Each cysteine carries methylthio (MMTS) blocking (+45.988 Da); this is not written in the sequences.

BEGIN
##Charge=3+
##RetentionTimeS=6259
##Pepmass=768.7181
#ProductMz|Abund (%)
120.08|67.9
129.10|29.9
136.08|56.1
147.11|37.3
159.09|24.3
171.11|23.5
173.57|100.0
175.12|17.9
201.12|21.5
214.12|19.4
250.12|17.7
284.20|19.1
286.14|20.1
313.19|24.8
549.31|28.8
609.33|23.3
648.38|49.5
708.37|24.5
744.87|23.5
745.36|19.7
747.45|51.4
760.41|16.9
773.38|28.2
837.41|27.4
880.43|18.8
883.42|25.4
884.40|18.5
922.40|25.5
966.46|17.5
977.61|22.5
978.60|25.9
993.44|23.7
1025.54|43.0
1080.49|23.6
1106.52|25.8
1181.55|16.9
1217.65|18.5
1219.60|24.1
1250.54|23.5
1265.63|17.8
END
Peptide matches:
#1 GLIAAICAGPTALLAHEVGFGCK	very likely
Elemental formula: C101H166N26O27S4
Error: +1.1 ppm
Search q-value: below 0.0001
Order taken from the database: G1-L2, A4-A8, P10-A12, E17-C22
Matched peaks:
120.08: F immonium
147.11: y1+
129.10: y1-H2O+
773.38: y15++
1106.52: y10+
922.40: y8+
1219.60: y11+
993.44: y9+
171.11: b2+
744.87: y14++
286.14: int. EVG
284.20: b3+
966.46: y19-H2O++
760.41: b16++
Looks chimeric with: GAHGIIVVYDVTDQESFNNVK, 3+, precursor 769.05. Ions: b6+ 549.31, b7+ 648.38, y6+ 708.37, b8+ 747.45, y7+ 837.41, b10+ 1025.54, y10+ 1181.55

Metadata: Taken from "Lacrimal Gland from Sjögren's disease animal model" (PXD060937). The sample was taken from Mus musculus. Sample conditions: material: lacrimal gland; strain: BALB/c; health: healthy control; time: 38 weeks of age; extract: urea lysate, S-Trap tryptic digest. Digestion enzyme: trypsin. Spectra were recorded on Orbitrap Fusion ETD using HCD fragmentation.